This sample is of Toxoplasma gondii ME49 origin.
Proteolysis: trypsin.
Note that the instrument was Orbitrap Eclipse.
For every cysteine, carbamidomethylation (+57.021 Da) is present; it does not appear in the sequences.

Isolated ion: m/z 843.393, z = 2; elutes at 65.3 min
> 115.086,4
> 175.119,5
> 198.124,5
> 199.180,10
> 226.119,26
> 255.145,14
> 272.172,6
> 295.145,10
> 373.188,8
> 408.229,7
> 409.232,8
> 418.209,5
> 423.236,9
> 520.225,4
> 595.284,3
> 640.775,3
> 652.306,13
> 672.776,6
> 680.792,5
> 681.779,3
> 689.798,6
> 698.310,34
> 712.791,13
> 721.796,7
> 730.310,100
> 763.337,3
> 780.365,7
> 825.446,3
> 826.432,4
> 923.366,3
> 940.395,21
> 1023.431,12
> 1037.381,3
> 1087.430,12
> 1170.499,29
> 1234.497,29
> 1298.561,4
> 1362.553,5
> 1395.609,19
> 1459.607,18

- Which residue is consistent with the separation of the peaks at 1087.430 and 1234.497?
  Measured gap 147.067 versus residue mass 147.068: a match to phenylalanine (F).

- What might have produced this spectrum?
  IIPQFM[Oxidation]CQGGDFTR
Probability correct: 99%

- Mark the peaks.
  175.119,y1
423.236,y3
595.284,y5
652.306,y6
780.365,y7
940.395,y8
1087.430,y9
1234.497,y10
1362.553,y11
681.779,y11²⁺
1459.607,y12
730.310,y12²⁺
763.337,y7-NH3
923.366,y8-NH3
1023.431,y9-CH4SO
1170.499,y10-CH4SO
1298.561,y11-CH4SO
672.776,y11-H2O²⁺
1395.609,y12-CH4SO
698.310,y12-CH4SO²⁺
721.796,y12-NH3²⁺
199.180,a2
198.124,internal-PQ-CO
226.119,internal-PQ
373.188,internal-PQF
520.225,internal-PQFM[Oxidation]